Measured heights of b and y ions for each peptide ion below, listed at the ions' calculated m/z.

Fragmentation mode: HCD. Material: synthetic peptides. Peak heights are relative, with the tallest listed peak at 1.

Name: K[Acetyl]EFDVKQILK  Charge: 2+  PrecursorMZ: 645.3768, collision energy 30
147.113/0.43 (y1)
260.197/0.36 (y2)
300.155/0.73 (b2)
364.755/0.02 (y6++)
373.281/0.12 (y3)
447.224/0.19 (b3)
459.240/0.07 (b7++)
495.803/0.22 (y8++)
501.340/0.15 (y4)
515.782/0.13 (b8++)
560.324/0.06 (y9++)
562.251/0.26 (b4)
572.324/0.04 (b9++)
629.434/0.27 (y5)
661.319/0.21 (b5)
728.503/0.30 (y6)
789.414/0.07 (b6)
843.530/0.32 (y7)
917.473/0.23 (b7)
990.598/1.00 (y8)
1030.557/0.30 (b8)
1119.641/0.26 (y9)
1143.641/0.20 (b9)

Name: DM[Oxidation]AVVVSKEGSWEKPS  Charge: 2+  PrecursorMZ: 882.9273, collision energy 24
203.103/0.80 (y2)
263.070/0.40 (b2)
331.198/0.40 (y3)
334.107/0.80 (b3)
433.175/1.00 (b4)
532.244/0.80 (b5)
631.312/0.40 (b6)
751.896/0.20 (y14++)
781.880/0.40 (b14++)
825.414/0.40 (y15++)
830.406/0.20 (b15++)
1134.543/0.60 (y10)
1233.611/0.40 (y11)
1332.679/0.40 (y12)

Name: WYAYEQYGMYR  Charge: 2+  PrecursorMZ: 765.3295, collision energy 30
175.119/0.07 (y1)
338.182/0.04 (y2)
350.150/0.26 (b2)
421.187/0.19 (b3)
469.223/0.03 (y3)
526.244/0.16 (y4)
672.290/0.02 (y10++)
689.308/0.19 (y5)
817.366/0.27 (y6)
946.409/0.32 (y7)
1109.472/0.51 (y8)
1180.509/1.00 (y9)
1343.573/0.22 (y10)